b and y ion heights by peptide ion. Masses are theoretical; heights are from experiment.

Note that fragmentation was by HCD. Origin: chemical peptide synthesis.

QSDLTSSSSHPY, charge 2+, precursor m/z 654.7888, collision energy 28
	{182.081, 8} y1
	{216.098, 17} b2
	{279.134, 72} y2
	{331.125, 22} b3
	{416.193, 9} y3
	{433.188, 3} y8^2+
	{444.209, 9} b4
	{489.730, 1} y9^2+
	{503.225, 8} y4
	{515.725, 1} b10^2+
	{545.257, 4} b5
	{564.252, 8} b11^2+
	{590.257, 19} y5
	{632.289, 2} b6
	{677.289, 35} y6
	{764.321, 99} y7
	{865.369, 100} y8
	{978.453, 16} y9
	{1030.444, 5} b10
	{1093.480, 31} y10
	{1127.496, 1} b11
	{1180.512, 14} y11

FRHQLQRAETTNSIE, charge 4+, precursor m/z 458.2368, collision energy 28
	{148.060, 91} y1
	{261.145, 4} y2
	{285.151, 5} b4^2+
	{341.693, 3} b5^2+
	{389.544, 2} b9^3+
	{405.722, 2} b6^2+
	{423.227, 8} b10^3+
	{441.236, 4} b3
	{456.909, 6} b11^3+
	{483.773, 1} b7^2+
	{494.924, 16} b12^3+
	{509.590, 2} y13^3+
	{519.291, 2} b8^2+
	{523.934, 24} b13^3+
	{583.812, 11} b9^2+
	{634.336, 19} b10^2+
	{682.378, 1} b5
	{684.860, 49} b11^2+
	{741.882, 100} b12^2+
	{785.398, 37} b13^2+

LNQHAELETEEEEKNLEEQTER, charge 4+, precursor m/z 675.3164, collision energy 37
	{175.119, 48} y1
	{228.134, 17} b2
	{304.162, 16} y2
	{347.169, 8} b6^2+
	{356.193, 7} b3
	{405.209, 43} y3
	{468.233, 4} b8^2+
	{493.252, 17} b4
	{509.744, 3} y8^2+
	{518.757, 3} b9^2+
	{533.268, 56} y4
	{564.289, 29} b5
	{573.791, 17} y9^2+
	{638.312, 11} y10^2+
	{662.310, 100} y5
	{693.331, 94} b6
	{702.834, 7} y11^2+
	{767.355, 17} y12^2+
	{791.353, 81} y6
	{806.416, 44} b7
	{824.377, 4} y20^3+
	{831.876, 9} y13^2+
	{882.400, 20} y14^2+
	{897.911, 6} b15^2+
	{904.437, 63} y7
	{935.458, 28} b8
	{946.921, 3} y15^2+
	{954.453, 3} b16^2+
	{1003.463, 6} y16^2+
	{1018.480, 97} y8
	{1036.506, 4} b9
	{1103.503, 3} y18^2+
	{1146.575, 26} y9
	{1165.548, 3} b10
	{1275.618, 12} y10
	{1294.591, 3} b11
	{1404.660, 7} y11
	{1423.634, 3} b12
	{1552.676, 4} b13

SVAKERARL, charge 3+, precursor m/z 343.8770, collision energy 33
	{187.108, 8} b2
	{258.174, 6} y4^2+
	{322.696, 3} y5^2+
	{359.240, 4} y3
	{386.743, 10} y6^2+
	{422.262, 100} y7^2+
	{471.796, 13} y8^2+

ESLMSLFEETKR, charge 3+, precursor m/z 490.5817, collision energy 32
	{175.119, 16} y1
	{202.634, 2} y3^2+
	{217.082, 7} b2
	{267.156, 3} y4^2+
	{303.214, 4} y2
	{330.166, 2} b3
	{331.677, 5} y5^2+
	{404.262, 16} y3
	{405.211, 65} y6^2+
	{461.753, 35} y7^2+
	{505.269, 95} y8^2+
	{533.304, 37} y4
	{570.790, 50} y9^2+
	{627.332, 6} y10^2+
	{662.347, 69} y5
	{670.848, 2} y11^2+
	{809.415, 100} y6
	{922.499, 15} y7
	{1009.531, 25} y8
	{1140.572, 3} y9

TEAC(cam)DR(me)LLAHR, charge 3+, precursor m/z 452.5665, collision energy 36
	{175.119, 39} y1
	{231.098, 16} b2
	{312.178, 5} y2
	{383.215, 17} y3
	{390.254, 24} y6^2+
	{447.767, 8} y7^2+
	{496.299, 13} y4
	{527.782, 20} y8^2+
	{563.301, 100} y9^2+
	{609.383, 13} y5
	{627.822, 32} y10^2+

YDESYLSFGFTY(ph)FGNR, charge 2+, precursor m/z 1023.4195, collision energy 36
	{175.119, 57} y1
	{279.098, 68} b2
	{346.183, 24} y3
	{408.140, 16} b3
	{493.252, 25} y4
	{495.172, 12} b4
	{736.281, 15} y5
	{984.398, 20} y7
	{1041.419, 100} y8
	{1188.487, 70} y9
	{1275.519, 100} y10
	{1388.604, 39} y11

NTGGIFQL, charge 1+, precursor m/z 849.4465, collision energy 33
	{216.098, 41} b2
	{260.160, 16} y2
	{273.119, 8} b3
	{330.141, 100} b4
	{407.229, 17} y3
	{443.225, 31} b5
	{590.293, 7} b6
	{718.352, 4} b7

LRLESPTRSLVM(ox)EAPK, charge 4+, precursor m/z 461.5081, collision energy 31
	{147.113, 17} y1
	{244.166, 57} y2
	{256.663, 4} b4^2+
	{270.192, 9} b2
	{296.144, 7} y5^2+
	{300.179, 5} b5^2+
	{315.203, 19} y3
	{345.678, 3} y6^2+
	{383.277, 6} b3
	{415.560, 11} y11^3+
	{444.245, 25} y4
	{477.280, 3} b8^2+
	{512.319, 30} b4
	{520.796, 25} b9^2+
	{523.787, 3} y9^2+
	{574.311, 13} y10^2+
	{577.338, 100} b10^2+
	{599.351, 17} b5
	{622.837, 39} y11^2+
	{626.872, 75} b11^2+
	{666.353, 7} y12^2+
	{690.349, 2} y6
	{700.390, 7} b12^2+
	{764.911, 3} b13^2+

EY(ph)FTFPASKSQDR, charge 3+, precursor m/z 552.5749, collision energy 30
	{175.119, 10} y1
	{317.169, 3} y5^2+
	{360.685, 6} y6^2+
	{373.080, 4} b2
	{396.204, 10} y7^2+
	{418.204, 1} y3
	{444.730, 100} y8^2+
	{505.237, 21} y4
	{518.265, 28} y9^2+
	{520.148, 1} b3
	{568.788, 10} y10^2+
	{621.196, 3} b4
	{633.331, 8} y5
	{642.323, 13} y11^2+
	{720.363, 22} y6
	{763.837, 3} y12^2+
	{768.264, 3} b5
	{791.401, 14} y7
	{888.453, 21} y8

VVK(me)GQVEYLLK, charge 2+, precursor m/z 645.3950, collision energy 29
	{147.113, 55} y1
	{260.197, 52} y2
	{373.281, 12} y3
	{377.727, 7} b7^2+
	{459.258, 31} b8^2+
	{515.800, 13} b9^2+
	{526.335, 5} b5
	{536.344, 19} y4
	{546.327, 100} y9^2+
	{595.861, 21} y10^2+
	{625.403, 17} b6
	{754.446, 44} b7
	{917.509, 68} b8
	{949.535, 49} y8
	{1030.593, 97} b9
	{1091.646, 33} y9
	{1143.677, 52} b10

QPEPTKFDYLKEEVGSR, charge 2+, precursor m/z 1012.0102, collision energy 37
	{175.119, 28} y1
	{226.119, 16} b2
	{319.172, 19} y3
	{355.161, 12} b3
	{418.241, 56} y4
	{547.283, 32} y5
	{553.262, 21} b5
	{676.326, 32} y6
	{735.883, 19} y12^2+
	{804.421, 33} y7
	{834.933, 23} y14^2+
	{917.505, 42} y8
	{1080.568, 91} y9
	{1195.595, 68} y10
	{1342.664, 100} y11
	{1470.759, 23} y12
	{1571.806, 16} y13
	{1668.859, 35} y14